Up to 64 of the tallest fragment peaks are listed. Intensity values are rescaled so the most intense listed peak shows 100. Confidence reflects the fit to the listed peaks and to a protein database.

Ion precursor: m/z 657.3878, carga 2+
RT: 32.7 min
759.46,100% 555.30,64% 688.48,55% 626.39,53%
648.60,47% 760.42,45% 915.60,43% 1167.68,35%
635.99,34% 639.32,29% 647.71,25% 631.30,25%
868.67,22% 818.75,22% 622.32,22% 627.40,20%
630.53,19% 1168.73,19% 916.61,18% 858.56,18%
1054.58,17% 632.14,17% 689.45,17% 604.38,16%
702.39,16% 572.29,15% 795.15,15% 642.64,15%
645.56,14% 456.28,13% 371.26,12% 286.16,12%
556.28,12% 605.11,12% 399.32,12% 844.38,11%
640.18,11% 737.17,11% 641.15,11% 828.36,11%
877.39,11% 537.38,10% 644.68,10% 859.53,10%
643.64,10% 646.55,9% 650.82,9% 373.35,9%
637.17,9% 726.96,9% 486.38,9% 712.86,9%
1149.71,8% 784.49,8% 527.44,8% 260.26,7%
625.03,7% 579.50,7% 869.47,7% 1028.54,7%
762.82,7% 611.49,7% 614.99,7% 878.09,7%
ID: GIDLGVAN[+0.9840]SILIK
Reliability: strong
Elemental formula: C59H104N14O19
Explained intensity: 58%
Bonds covered: 9 of 12
Source protein: Enolase (eno, A0ABT5UN85)
Organism: Eubacterium limosum
Precursor neutral mass: 1312.761 Da
Order not fixed by the main ion series: G1-D3, N8-S9
Marked peaks: 260.26 [y2]; 286.16 [b3]; 371.26 [a4]; 373.35 [y3]; 399.32 [b4]; 456.28 [b5]; 486.38 [y4]; 527.44 [a6]; 537.38 [b6-H2O]; 555.30 [b6]; 556.28 [b6 13C]; 626.39 [b7]; 627.40 [b7 13C]; 648.60 [precursor-H2O²⁺]; 688.48 [y6]; 689.45 [y6 13C]; 759.46 [y7]; 760.42 [y7 13C]; 828.36 [b9]; 858.56 [y8]; 859.53 [y8 13C]; 915.60 [y9]; 916.61 [y9 13C]; 1028.54 [y10]; 1054.58 [b11]; 1149.71 [b12-H2O]; 1167.68 [b12]; 1168.73 [b12 13C]

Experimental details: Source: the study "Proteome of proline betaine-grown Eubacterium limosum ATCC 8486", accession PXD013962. The sample derives from Eubacterium limosum. Sample conditions: strain: ATCC 8486; material: cells; medium: defined medium with 50 mM proline betaine; treatment: growth substrate proline betaine. enzyme=trypsin. Mass spectrometer: Orbitrap Fusion. Expect fragment mass errors of up to 0.5 m/z.